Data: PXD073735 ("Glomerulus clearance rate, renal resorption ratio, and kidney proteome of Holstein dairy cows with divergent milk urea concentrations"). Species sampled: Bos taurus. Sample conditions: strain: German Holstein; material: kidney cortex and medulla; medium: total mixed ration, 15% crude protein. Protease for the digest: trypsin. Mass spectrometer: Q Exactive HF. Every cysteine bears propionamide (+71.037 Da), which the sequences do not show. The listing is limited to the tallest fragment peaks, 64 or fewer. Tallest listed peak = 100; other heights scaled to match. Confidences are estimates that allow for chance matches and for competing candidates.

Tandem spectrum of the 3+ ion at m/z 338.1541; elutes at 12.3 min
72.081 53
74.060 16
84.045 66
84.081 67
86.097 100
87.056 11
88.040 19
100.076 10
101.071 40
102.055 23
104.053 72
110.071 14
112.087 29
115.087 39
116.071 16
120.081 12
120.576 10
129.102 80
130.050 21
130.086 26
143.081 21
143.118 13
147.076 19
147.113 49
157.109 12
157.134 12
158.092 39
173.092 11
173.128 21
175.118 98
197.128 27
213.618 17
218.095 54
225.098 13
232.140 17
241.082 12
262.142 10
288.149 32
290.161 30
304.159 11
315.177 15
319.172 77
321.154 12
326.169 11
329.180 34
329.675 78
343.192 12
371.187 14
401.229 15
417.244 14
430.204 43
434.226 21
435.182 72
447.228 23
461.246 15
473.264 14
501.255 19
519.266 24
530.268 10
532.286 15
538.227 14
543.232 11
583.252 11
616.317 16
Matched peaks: y1 = 175.118, y2 = 232.140, y3 = 319.172, y4 = 447.228, b2 = 288.149, b3 = 435.182, b3++ = 218.095, y1-H2O = 157.109, y1-NH3 = 158.092, y4-NH3 = 430.204, b3-CH4SO = 371.187, imm(Q-NH3) = 84.045, imm(Q) = 101.071, imm(M) = 104.053, imm(R-NH3) = 112.087
Peptide: RMM(ox)MQSGR
Probability: 0.90
Other possibilities: RM(ox)MMQSGR (confidence 0.05)
The doubt is over which residue is modified.
Molecular formula: C37H69N15O12S3
Theoretical neutral mass: 1011.4412 Da
Explained intensity: 38%
Bonds covered: 6 of 7
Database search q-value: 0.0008
Measured neutral mass: 1011.440 Da
Order not shown by the fragments: R1-M2